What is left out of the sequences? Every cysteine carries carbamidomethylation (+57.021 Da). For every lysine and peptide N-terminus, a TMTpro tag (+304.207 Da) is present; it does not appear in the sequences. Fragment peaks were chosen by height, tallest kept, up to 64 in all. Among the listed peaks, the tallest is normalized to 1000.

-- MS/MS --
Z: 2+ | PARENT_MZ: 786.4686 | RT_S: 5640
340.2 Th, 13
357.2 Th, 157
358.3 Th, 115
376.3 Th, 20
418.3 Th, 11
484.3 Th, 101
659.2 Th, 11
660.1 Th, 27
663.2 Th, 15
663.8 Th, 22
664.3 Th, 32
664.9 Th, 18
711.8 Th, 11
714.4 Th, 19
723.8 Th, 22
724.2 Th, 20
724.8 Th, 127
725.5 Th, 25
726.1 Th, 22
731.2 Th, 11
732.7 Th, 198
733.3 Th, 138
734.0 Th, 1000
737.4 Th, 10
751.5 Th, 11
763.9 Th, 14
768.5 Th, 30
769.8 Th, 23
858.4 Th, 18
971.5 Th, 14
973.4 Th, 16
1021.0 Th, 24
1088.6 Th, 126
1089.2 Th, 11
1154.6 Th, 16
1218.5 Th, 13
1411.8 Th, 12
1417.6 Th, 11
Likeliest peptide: LLLVDDDPLVR
Probability: 0.75
Alternatives: LLIVDDDPLVR (confidence 0.15)
These differ only by I and L, which have the same mass.
Peak identities (top candidate):
484.3: y_4
725.5: b_4-H2O
1088.6: b_7

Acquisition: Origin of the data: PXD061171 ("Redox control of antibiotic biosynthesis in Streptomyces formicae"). The sample was sourced from Streptomyces formicae. Conditions of this sample: material: whole-cell biomass; medium: SFM agar; time: 5 days growth. The protein sample was treated with trypsin for digestion. Fragmentation: CID; instrument: Orbitrap Eclipse. Fragments were measured at unit resolution, so match them within 0.5 m/z.